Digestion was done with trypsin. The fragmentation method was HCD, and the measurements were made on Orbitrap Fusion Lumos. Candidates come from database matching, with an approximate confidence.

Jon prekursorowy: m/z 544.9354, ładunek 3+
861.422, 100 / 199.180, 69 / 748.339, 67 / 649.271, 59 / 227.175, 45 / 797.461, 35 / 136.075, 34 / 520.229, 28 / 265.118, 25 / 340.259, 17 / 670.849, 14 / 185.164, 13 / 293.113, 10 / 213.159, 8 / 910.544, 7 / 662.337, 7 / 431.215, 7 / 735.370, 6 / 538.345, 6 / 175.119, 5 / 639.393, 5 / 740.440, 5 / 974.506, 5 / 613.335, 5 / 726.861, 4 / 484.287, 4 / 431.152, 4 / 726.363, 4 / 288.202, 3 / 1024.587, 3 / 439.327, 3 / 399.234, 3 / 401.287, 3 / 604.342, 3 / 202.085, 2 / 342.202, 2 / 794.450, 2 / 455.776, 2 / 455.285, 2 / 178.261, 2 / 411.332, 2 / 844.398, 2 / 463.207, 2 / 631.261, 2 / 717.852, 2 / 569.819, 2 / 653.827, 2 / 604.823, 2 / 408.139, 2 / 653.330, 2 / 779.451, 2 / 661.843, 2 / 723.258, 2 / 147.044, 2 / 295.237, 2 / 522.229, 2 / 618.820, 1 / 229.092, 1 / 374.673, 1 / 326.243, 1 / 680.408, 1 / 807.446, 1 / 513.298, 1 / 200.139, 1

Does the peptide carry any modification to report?
No, none.

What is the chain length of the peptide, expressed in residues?
Peptide length = 14 residues.

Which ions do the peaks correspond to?
136.08 -> Y immonium | 175.12 -> y1 | 265.12 -> a2 | 288.20 -> y2 | 293.11 -> b2 | 399.23 -> y7^2 | 401.29 -> y3 | 408.14 -> b3 | 431.15 -> int(DSNN) | 455.78 -> y8^2 | 538.35 -> y4 | 569.82 -> y10^2 | 604.82 -> y11-NH3^2 | 613.34 -> y11^2 | 639.39 -> y5 | 661.84 -> y12-H2O^2 | 662.34 -> y12-NH3^2 | 670.85 -> y12^2 | 723.26 -> b6 | 726.36 -> y13-H2O^2 | 726.86 -> y13-NH3^2 | 735.37 -> y13^2 | 740.44 -> y6 | 779.45 -> y7-H2O | 797.46 -> y7 | 910.54 -> y8 | 1024.59 -> y9

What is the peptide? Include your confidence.
YEDSNNLGTTHLLR
How sure: 0.99
Also possible: n/a